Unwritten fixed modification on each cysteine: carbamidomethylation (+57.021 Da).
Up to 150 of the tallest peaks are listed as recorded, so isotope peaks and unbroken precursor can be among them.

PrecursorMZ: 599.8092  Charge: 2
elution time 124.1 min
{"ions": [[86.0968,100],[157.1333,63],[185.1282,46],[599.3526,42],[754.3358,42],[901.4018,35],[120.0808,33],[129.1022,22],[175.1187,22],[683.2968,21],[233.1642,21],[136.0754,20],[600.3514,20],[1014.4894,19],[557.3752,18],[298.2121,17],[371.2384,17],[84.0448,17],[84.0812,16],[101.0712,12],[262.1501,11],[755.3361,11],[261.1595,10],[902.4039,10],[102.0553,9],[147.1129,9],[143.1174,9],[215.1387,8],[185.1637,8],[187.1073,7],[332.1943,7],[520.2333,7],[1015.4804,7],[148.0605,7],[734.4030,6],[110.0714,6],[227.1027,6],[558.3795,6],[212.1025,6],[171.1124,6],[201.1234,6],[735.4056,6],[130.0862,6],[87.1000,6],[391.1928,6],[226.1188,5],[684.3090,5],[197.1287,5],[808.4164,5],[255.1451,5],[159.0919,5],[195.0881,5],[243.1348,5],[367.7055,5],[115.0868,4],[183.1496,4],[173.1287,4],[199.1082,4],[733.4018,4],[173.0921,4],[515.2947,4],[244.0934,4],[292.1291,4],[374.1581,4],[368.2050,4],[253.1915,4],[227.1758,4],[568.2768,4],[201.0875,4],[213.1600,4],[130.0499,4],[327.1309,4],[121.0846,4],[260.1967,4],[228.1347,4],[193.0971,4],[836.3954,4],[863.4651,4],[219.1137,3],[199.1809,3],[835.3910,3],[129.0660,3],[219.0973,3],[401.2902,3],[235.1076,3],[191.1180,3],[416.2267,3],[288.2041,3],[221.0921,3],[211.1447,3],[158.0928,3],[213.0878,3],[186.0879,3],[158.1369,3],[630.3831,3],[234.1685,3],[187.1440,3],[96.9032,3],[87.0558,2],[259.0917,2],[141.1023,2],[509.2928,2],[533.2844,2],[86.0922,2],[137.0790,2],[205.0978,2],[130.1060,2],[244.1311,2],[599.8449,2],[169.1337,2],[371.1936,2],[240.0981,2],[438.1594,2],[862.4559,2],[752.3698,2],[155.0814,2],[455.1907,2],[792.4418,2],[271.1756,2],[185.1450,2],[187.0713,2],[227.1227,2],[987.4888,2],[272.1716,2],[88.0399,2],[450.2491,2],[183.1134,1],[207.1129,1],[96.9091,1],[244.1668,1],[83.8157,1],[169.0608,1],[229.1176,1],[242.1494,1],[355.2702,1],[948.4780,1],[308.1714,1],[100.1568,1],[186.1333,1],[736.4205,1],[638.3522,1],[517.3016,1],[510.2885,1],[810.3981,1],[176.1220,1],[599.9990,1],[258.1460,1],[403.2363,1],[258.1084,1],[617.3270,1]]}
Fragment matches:
y1 +R	175.1187
y2 +S	262.1501
y3 +E	391.1928
y4 +E	520.2333
y5 +Y	683.2968
y6 +A	754.3358
y7 +F	901.4018
y8 +L	1014.4894
b2 +AI	185.1282
b3 +L	298.2121
b7	808.4164
y1-NH3	158.0928
a2	157.1333
FA-CO internal	191.1180
IL-CO internal	199.1809
AY-CO internal	207.1129
FA internal	219.1137
IL internal	227.1758
LF-CO internal	233.1642
AY internal	235.1076
EE internal	259.0917
LF internal	261.1595
LFA internal	332.1943
E-H2O immonium	84.0448
L/I immonium	86.0968
E immonium	102.0553
F immonium	120.0808
Y immonium	136.0754
L/I immonium 13C	87.1000
F immonium 13C	121.0846
Y immonium 13C	137.0790
a2 13C	158.1369
y1 13C	176.1220
LF-CO internal 13C	234.1685
y6 13C	755.3361
y7 13C	902.4039
Assignment: AILFAYEESR - 0.98
PTMs: none
Molecular formula: C55H83N13O17
Backbone bonds with an ion: 8 of 9
Observed mass: 1197.604 Da
Residues whose order the peaks leave open: A1-I2

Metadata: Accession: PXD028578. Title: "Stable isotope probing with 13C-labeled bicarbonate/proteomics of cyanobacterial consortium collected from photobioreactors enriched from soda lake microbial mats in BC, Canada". The sample: organism: cyanobacterial consortium (Candidatus Phormidium alkaliphilum with heterotrophic bacteria); material: cell pellet; treatment: 13C-bicarbonate (2% 13C); setting: stirred photobioreactor, 16:8 h light:dark. Digestion enzyme: trypsin. Spectra were recorded on Q Exactive using HCD fragmentation.